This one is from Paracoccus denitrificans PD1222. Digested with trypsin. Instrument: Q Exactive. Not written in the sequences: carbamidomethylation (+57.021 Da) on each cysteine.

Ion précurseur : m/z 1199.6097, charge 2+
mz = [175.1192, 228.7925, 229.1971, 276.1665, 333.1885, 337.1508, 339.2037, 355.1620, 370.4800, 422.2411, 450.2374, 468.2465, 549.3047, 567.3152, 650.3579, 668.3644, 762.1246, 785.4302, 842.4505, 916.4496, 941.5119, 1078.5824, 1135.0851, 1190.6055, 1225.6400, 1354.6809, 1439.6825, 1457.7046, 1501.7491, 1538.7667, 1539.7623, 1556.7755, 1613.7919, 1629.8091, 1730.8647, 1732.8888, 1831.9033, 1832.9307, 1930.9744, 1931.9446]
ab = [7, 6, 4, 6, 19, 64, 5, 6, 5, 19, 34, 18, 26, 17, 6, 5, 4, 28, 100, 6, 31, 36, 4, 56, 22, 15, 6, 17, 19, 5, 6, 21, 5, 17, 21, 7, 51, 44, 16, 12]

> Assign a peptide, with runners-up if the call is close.
  EPQLVTTQFEFHVGPQGAVGTR | 0.99

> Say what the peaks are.
175.1192 (y1), 276.1665 (y2), 333.1885 (y3), 785.4302 (y8), 842.4505 (y9), 941.5119 (y10), 1078.5824 (y11), 1225.6400 (y12), 1354.6809 (y13), 1501.7491 (y14), 1629.8091 (y15), 1730.8647 (y16), 1831.9033 (y17), 916.4496 (y17^2), 1930.9744 (y18), 1135.0851 (y21^2), 355.1620 (b3), 468.2465 (b4), 567.3152 (b5), 668.3644 (b6), 1457.7046 (b12), 1556.7755 (b13), 1613.7919 (b14), 337.1508 (b3-H2O), 450.2374 (b4-H2O), 549.3047 (b5-H2O), 650.3579 (b6-H2O), 1439.6825 (b12-H2O), 1538.7667 (b13-H2O), 1539.7623 (b13-NH3), 1190.6055 (p-H2O^2), 339.2037 (internal-PQL)